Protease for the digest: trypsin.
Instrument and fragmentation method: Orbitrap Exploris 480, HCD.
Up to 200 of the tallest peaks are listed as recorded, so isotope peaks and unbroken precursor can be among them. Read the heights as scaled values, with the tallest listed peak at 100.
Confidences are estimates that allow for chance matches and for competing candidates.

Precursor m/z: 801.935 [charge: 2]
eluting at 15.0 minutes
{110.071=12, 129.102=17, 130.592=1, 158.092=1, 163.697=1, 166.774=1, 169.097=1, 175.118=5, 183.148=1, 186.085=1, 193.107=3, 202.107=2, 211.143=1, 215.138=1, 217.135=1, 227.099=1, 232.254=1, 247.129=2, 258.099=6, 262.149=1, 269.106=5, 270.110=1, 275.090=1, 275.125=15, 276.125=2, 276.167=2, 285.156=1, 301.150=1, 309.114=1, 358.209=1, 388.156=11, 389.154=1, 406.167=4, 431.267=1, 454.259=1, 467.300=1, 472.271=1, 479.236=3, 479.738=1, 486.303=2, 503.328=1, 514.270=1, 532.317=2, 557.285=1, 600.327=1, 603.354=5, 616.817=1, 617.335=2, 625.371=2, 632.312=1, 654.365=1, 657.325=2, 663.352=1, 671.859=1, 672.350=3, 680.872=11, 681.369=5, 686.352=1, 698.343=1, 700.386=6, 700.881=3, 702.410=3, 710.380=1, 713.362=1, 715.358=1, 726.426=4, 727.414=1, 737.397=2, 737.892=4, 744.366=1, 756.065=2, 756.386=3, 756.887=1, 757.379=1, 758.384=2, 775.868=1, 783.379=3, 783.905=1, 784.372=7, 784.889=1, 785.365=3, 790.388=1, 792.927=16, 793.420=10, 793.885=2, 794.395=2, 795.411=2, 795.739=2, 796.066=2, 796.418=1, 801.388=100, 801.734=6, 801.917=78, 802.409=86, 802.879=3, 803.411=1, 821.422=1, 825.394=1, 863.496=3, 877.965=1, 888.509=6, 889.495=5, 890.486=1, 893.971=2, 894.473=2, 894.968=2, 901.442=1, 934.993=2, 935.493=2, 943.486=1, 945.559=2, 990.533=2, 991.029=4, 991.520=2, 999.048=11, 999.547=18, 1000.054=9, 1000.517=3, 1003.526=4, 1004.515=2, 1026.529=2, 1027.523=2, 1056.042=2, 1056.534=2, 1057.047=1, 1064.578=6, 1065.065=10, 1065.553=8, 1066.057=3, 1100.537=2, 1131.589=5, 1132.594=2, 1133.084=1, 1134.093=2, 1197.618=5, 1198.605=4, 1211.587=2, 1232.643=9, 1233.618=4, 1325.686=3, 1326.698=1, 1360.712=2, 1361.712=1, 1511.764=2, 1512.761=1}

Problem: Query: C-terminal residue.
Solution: R (arginine).

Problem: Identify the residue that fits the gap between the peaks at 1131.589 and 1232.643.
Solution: Subtraction gives 101.054, which matches the residue mass of threonine (T) (101.048).

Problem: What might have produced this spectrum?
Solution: EIKTQDWVATQKR, probability 0.99

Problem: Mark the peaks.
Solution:
792.927: precursor-H2O^2+
680.872: y11^2+
1232.643: y10
888.509: y7
175.118: y1
1131.589: y9
603.354: y5
681.369: y11^2+ isotope
1003.526: y8
737.892: y12^2+ isotope
1000.517: b8
702.410: y6
672.350: y11-NH3^2+
737.397: y12^2+
1132.594: y9 isotope
532.317: y4
1360.712: y11
671.859: y11-H2O^2+
1361.712: y11 isotope
215.138: a2
472.271: b4
454.259: b4-H2O
715.358: b6
616.817: y10^2+
358.209: int(KTQ)
431.267: y3
901.442: b7
301.150: int(ATQ)
698.343: b6-NH3
557.285: y9-H2O^2+
600.327: b5
158.092: y1-NH3

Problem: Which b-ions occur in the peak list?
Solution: b4, b5, b6, b7 and b8.

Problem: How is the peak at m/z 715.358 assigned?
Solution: That's b6 at m/z 715.358, in other words the first 6 residues (EIKTQD), charge 1+.

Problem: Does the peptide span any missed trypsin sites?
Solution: Yes: after K3 and K12 (2 in all).

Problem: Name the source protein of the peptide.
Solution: Ribosomal L11 methyltransferase (Amuc_1619, B2ULZ5), residues 63 to 75.